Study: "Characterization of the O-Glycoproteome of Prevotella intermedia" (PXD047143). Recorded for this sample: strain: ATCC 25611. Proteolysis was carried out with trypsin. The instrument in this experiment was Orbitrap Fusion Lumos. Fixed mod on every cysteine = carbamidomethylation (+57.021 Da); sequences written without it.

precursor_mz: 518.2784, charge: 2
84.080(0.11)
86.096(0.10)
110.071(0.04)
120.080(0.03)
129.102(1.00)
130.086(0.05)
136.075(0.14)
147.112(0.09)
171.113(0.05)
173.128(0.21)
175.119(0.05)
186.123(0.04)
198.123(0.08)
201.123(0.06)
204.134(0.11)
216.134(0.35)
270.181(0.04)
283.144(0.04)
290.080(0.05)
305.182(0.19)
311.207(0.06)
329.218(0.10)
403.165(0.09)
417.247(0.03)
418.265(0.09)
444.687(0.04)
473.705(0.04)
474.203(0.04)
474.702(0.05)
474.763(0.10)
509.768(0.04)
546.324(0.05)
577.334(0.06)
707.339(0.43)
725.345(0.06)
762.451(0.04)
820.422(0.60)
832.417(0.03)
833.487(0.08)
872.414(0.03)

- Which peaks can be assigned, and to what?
  y1	147.112
y2	204.134
y3	305.182
y4	418.265
y6	707.339
y7	820.422
y8²⁺	474.763
b2	216.134
b3	329.218
b7	832.417
y1-H2O	129.102
y1-NH3	130.086
y2-H2O	186.123
y4-NH3²⁺	201.123
b2-H2O	198.123
b3-H2O	311.207
b8-NH3	872.414
p-NH3²⁺	509.768
internal CQ[+0.9840]	290.080
internal ICQ[+0.9840]	403.165
immonium K-NH3	84.080
immonium L/I	86.096

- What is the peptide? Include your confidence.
  SKICQ[+0.9840]ITGK (almost certain)

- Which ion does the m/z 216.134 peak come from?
  m/z 216.134 corresponds to b2, i.e. the first 2 residues (SK), charge 1+.

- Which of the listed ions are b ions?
  b2, b3 and b7.

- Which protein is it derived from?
  Large ribosomal subunit protein bL28 (rpmB, A0A2G8I208), residues 2 to 10.